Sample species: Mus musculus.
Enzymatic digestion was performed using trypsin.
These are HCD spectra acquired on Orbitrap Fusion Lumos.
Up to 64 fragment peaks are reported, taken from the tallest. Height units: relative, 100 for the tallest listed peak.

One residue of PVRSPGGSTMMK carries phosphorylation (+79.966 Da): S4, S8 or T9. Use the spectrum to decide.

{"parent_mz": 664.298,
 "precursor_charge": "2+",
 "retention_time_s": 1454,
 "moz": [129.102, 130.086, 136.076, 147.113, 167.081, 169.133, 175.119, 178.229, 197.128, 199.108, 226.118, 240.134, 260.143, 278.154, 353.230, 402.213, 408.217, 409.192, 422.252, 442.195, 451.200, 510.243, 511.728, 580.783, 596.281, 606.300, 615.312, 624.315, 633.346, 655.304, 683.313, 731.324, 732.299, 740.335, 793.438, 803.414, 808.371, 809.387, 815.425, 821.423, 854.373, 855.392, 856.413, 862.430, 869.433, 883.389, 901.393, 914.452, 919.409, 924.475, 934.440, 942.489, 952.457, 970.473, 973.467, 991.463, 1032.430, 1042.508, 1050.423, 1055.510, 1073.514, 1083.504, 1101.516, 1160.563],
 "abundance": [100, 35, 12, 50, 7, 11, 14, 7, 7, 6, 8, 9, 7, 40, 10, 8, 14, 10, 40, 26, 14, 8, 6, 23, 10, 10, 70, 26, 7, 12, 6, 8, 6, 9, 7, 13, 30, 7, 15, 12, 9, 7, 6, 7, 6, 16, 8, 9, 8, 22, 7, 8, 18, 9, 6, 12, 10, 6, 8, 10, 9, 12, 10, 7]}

The site turns out to be S4: PVRS[Phospho]PGGSTMMK. A fit to b7 at 731.324 and y8 at 808.371 is obtained with S4 and not with S8. The ions y4 at 510.243, b7 at 731.324 and y8 at 808.371 fit S4 and not T9.

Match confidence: 99%
Marked peaks: 129.102: y1-H2O, 130.086: y1-NH3, 147.113: y1, 169.133: a2, 197.128: b2, 260.143: y2-H2O, 278.154: y2, 353.230: b3, 409.192: y3, 422.252: b4-H3PO4, 451.200: b9-H2O++, 510.243: y4, 615.312: precursor-H3PO4++, 633.346: b7-H3PO4, 731.324: b7, 808.371: y8, 821.423: b9-H3PO4, 901.393: b9-H2O, 919.409: b9, 952.457: b10-H3PO4, 1032.430: b10-H2O, 1083.504: b11-H3PO4